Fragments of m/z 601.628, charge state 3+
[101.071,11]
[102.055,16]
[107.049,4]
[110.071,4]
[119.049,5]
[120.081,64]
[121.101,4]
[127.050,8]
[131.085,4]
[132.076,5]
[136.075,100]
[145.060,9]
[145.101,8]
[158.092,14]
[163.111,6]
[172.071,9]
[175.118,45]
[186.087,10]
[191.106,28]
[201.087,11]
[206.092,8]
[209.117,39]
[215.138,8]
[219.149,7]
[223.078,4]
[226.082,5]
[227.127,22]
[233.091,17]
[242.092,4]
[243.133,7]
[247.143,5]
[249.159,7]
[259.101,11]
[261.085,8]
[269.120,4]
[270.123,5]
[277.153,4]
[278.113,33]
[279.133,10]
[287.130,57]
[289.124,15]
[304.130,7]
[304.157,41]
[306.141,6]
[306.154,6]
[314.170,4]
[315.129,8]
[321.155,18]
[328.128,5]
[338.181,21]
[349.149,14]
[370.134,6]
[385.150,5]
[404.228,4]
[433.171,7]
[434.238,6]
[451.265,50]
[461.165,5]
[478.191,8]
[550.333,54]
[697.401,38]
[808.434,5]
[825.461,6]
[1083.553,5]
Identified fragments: 175.118 y1+ | 338.181 y2+ | 451.265 y3+ | 550.333 y4+ | 697.401 y5+ | 825.461 y6+ | 1083.553 y9+ | 278.113 b2+ | 349.149 b3+ | 478.191 b4+ | 158.092 y1-NH3+ | 434.238 y3-NH3+ | 808.434 y6-NH3+ | 261.085 b2-NH3+ | 461.165 b4-NH3+ | 321.155 a3+ | 127.050 SG-H2O internal | 145.060 SG internal | 172.071 GN internal | 186.087 NA internal | 201.087 AE internal | 215.138 EL-CO internal | 219.149 FV-CO internal | 243.133 EL internal | 247.143 FV internal | 249.159 LY-CO internal | 259.101 SGN internal | 277.153 LY internal | 314.170 AEL internal | 315.129 NAE internal | 101.071 imm Q | 102.055 imm E | 120.081 imm F | 136.075 imm Y
Candidates, best first:
1. YNAELESGNQFVLYR 0.99
Mods: none | Calculated mass: 1801.8635 Da | Bonds covered: 10 of 14 | Neutral mass: 1801.862 Da

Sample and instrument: The specimen is from Rattus norvegicus. Conditions of this sample: method: nanoLC-MS/MS, data-dependent acquisition, label-free. Protein cleavage by trypsin.